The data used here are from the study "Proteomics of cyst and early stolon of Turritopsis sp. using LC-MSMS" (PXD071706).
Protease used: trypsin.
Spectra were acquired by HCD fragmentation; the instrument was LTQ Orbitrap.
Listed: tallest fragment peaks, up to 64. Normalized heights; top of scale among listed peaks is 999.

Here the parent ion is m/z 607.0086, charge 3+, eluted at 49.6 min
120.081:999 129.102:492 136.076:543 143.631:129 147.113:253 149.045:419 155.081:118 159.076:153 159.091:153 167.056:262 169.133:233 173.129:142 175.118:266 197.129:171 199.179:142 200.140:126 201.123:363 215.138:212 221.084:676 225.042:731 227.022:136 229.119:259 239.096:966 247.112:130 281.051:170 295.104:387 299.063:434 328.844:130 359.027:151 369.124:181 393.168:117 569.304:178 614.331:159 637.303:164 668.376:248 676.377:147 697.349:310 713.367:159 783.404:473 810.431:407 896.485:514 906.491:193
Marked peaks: y8 at 896.485, y1-H2O at 129.102, y7 at 783.404, b7 at 810.431, a2 at 201.123, b6 at 697.349, b2 at 229.119, y1 at 147.113, y6 at 668.376, b8-NH3 at 906.491, y5 at 569.304
Sequence: DLKPENILLDVDGHIK
Posterior probability: 99%
Formula: C81H135N21O26
Calculated mass: 1817.9887 Da
Error: +8.4 ppm
Share of listed intensity explained: 29%
Cleavages seen: 8 of 15
Residues whose order the peaks leave open: D1-L2, K3-N6, D12-I15